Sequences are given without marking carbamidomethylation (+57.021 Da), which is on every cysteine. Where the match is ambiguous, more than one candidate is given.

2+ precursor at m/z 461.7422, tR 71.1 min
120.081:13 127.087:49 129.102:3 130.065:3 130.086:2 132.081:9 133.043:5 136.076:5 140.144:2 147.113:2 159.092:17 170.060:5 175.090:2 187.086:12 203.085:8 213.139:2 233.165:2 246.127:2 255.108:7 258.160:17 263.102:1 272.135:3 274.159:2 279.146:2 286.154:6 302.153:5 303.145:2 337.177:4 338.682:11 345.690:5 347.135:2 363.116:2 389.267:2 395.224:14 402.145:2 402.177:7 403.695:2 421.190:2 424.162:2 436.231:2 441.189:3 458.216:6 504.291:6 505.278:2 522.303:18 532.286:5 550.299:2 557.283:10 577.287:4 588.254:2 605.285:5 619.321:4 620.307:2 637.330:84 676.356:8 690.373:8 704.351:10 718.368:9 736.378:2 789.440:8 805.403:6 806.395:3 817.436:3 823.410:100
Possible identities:
* VWDRFLS 99%
Modified residues: none
Calculated mass: 921.4709 Da
Precursor error: -1.1 ppm
Matched intensity: 61%
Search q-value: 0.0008
Precursor neutral mass: 921.470 Da
Order taken from the database: none
Explained peaks: 823.410: y6; 637.330: y5; 522.303: y4; 258.160: a2; 159.092: imm. W; 120.081: imm. F; 704.351: b5; 557.283: b4; 676.356: a5; 789.440: a6; 286.154: b2; 458.216: int. WDR; 504.291: y4-H2O; 805.403: y6-H2O; 532.286: int. DRFL; 605.285: int. WDRF; 619.321: y5-H2O; 272.135: int. DR; 817.436: b6; 403.695: y6-NH3++; 279.146: b4++; 505.278: y4-NH3; 620.307: y5-NH3

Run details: Protease used: trypsin. Acquisition: HCD on Orbitrap Exploris 480.